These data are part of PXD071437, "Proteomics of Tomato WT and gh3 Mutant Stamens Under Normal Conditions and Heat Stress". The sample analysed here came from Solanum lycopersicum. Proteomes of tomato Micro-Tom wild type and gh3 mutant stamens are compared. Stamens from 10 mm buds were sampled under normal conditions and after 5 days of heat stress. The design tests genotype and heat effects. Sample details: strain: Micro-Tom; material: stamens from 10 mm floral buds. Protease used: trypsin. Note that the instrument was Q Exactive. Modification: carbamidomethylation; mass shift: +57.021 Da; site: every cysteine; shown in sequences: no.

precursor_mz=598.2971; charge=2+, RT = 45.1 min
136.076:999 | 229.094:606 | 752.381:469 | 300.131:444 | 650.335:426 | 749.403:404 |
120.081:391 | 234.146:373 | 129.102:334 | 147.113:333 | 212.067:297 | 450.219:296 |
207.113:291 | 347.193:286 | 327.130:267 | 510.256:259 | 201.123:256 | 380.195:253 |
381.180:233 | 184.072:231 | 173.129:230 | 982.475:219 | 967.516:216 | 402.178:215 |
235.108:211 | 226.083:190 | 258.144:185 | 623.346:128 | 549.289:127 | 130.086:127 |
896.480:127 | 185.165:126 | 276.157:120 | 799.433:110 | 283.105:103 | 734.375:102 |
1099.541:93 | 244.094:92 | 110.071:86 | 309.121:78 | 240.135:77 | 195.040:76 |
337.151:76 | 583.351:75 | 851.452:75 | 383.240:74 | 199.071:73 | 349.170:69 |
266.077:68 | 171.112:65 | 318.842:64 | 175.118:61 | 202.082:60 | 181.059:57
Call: NNAFVTVTDSK [fairly high]
Modifications: none
Chemical formula: C51H82N14O19
Mass error: -7.0 ppm
Measured neutral mass: 1194.580 Da
Order taken from the database: none
Annotation: 229.094 [b2], 300.131 [b3], 650.335 [y6], 749.403 [y7], 120.081 [immonium F], 234.146 [y2], 129.102 [y1-H2O], 147.113 [y1], 212.067 [b2-NH3], 450.219 [y4], 967.516 [y9], 549.289 [y5], 130.086 [y1-NH3], 896.480 [y8], 283.105 [b3-NH3], 349.170 [y3]